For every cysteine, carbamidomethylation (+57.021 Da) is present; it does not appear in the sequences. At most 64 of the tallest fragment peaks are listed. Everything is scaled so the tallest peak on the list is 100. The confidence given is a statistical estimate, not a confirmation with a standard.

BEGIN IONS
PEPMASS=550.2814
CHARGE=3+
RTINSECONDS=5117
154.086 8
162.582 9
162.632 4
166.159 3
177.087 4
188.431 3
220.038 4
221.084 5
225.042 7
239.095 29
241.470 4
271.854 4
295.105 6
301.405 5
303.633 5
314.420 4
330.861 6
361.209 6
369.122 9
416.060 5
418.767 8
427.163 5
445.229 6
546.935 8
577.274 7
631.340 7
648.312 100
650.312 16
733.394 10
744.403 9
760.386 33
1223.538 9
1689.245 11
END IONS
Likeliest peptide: DRFSAALQEAAQVDK 90%
PTMs: none
Error: +0.4 ppm
Matched intensity: 44%
Backbone bonds with an ion: 5 of 14
Protein match: Fatty-acid amide hydrolase 2-A (faah2a, A0A6P6N932)
Residues: 89-103
Observed mass: 1647.822 Da
Order not shown by the fragments: D1-A5, L7-Q8, A10-Q12, V13-K15
Interpreted peaks: 361.209 y3, 631.340 y6, 760.386 y7, 577.274 b5, 648.312 b6, 445.229 b8^2+

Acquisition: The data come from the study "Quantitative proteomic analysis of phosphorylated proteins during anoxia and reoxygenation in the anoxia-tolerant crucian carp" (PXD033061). Species: Carassius carassius. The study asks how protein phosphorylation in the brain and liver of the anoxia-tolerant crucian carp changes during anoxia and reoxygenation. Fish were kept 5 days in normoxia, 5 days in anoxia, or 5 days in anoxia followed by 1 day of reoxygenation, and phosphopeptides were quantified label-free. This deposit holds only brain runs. Experimental condition: material: brain; extract: phosphopeptides (TiO2 enrichment). Peptides were generated by digestion with trypsin. Tandem mass spectra were obtained on Q Exactive.